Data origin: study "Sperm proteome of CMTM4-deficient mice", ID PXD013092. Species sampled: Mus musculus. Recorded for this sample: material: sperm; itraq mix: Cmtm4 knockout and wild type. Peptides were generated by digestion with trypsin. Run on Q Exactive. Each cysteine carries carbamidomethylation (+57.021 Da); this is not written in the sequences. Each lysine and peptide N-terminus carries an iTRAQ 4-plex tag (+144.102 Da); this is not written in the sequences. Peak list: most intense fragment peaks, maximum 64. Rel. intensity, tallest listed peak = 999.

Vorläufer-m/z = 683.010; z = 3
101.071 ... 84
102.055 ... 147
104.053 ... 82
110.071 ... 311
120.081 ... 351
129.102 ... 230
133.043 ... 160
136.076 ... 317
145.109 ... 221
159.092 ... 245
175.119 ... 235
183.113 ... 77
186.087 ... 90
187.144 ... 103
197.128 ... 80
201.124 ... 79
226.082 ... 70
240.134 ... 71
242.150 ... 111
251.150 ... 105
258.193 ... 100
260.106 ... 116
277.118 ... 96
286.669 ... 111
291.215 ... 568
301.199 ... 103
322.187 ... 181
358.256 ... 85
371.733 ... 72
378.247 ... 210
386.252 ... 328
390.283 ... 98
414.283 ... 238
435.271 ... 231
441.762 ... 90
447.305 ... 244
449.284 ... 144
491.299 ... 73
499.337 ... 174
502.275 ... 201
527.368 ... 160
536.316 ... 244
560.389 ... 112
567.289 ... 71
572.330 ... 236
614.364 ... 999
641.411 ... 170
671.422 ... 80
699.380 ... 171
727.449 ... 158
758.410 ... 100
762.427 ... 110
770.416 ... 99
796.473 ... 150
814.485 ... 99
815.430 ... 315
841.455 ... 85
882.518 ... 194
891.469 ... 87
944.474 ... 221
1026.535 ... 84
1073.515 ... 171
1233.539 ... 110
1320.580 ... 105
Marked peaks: y1 +R = 175.119, y2 +F = 322.187, y3 +L = 435.271, y4 +H = 572.330, y4(2+) = 286.669, y5 +W = 758.410, y6 +G = 815.430, y7 +E = 944.474, y8 +E = 1073.515, y9 +C = 1233.539, y10 +S = 1320.580, b1 +L = 258.193, b3 +GA = 386.252, b4 +L = 499.337, b5 +D = 614.364, b6 +L = 727.449, b7 +S = 814.485, b7-18 = 796.473, a3 = 358.256, int. LS-18 = 183.113, int. LS = 201.124, int. GAL = 242.150, int. HL = 251.150, immonium E = 102.055, immonium H = 110.071, immonium F = 120.081, immonium C(cam) = 133.043, immonium W = 159.092, tag ion = 145.109
Peptide call: LGALDLSCEEGWHLFR, very high, 99%
Formula: C89[13C]3H139N24[15N]O26S
Explained intensity: 54%
Precursor neutral mass: 2046.008 Da
Residues whose order the peaks leave open: G2-A3